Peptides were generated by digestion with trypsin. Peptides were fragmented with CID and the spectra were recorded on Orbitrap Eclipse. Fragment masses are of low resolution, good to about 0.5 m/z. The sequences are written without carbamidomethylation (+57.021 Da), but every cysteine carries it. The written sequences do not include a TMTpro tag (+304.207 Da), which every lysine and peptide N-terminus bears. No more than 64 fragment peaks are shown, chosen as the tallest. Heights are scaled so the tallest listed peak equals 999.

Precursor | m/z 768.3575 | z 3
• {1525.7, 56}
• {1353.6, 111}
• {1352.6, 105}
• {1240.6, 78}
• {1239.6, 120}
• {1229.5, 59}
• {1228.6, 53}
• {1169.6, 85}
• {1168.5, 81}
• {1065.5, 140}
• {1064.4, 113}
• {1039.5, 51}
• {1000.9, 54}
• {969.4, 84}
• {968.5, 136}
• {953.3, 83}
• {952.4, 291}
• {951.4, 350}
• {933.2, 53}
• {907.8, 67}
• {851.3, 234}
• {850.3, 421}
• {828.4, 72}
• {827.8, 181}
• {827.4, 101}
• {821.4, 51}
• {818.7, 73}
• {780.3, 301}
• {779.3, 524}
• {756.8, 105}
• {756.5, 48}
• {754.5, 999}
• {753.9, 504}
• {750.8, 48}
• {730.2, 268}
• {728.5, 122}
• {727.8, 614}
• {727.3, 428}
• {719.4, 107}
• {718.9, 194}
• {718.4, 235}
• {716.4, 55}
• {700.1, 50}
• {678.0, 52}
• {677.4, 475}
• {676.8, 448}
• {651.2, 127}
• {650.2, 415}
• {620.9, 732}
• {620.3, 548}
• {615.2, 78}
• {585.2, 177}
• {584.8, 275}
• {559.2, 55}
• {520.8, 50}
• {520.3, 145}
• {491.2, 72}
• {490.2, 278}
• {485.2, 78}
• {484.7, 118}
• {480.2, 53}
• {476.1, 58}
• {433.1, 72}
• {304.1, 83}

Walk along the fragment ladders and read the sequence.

Converting the precursor at m/z 768.3575 (3+) to neutral mass gives 2302.051 Da.

y series | from C-terminus | start H2O + H+ (19.018):
y2 304.1: +285.1 = perhaps E + R, or V + W (order unknown)
y3 433.1: +129.0 = E
y4 490.2: +57.1 = G
y5 650.2: +160.0 = C(+57.02)
y6 779.3: +129.1 = E
y7 850.3: +71.0 = A
y8 951.4: +101.1 = T
y9 1064.4: +113.0 = L/I
Whole peptide (MH+) minus the last y ion: 1238.7 = a gap, left open

b fragments, read from the N-terminus, starting with one proton (1.007):
b(n) 821.4: +820.4 = a gap, left open
b(n) 968.5: +147.1 = F
b(n) 1039.5: +71.0 = A
b(n) 1168.5: +129.0 = E
b(n) 1239.6: +71.1 = A
b(n) 1352.6: +113.0 = L/I

These steps get as far as [820.4 Da]FAEALTAECGE[285.1 Da], leaving the gaps open. Any L could be I.

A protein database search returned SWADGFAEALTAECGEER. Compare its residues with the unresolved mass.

- [TMTpro]-SWADG: calculated 820.404, observed 820.4
- ER: calculated 285.144, observed 285.1
The peptide's calculated mass is 2302.050 Da.

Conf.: 0.99
Marked peaks: 304.1 is y2; 433.1 is y3; 484.7 is b6 2+; 490.2 is y4; 491.2 is y4 isotope; 520.3 is b7 2+; 559.2 is y10-H2O 2+; 584.8 is b8 2+; 620.3 is b9 2+; 650.2 is y5; 651.2 is y5 isotope; 676.8 is b10 2+; 718.4 is b11-H2O 2+; 727.8 is b11 2+; 753.9 is b12-H2O 2+; 779.3 is y6; 780.3 is y6 isotope; 821.4 is b5; 827.4 is b13 2+; 827.8 is y15 2+; 850.3 is y7; 851.3 is y7 isotope; 951.4 is y8; 968.5 is b6; 969.4 is b6 isotope; 1000.9 is b16 2+; 1039.5 is b7; 1064.4 is y9; 1168.5 is b8; 1239.6 is b9; 1240.6 is b9 isotope; 1352.6 is b10; 1353.6 is b10 isotope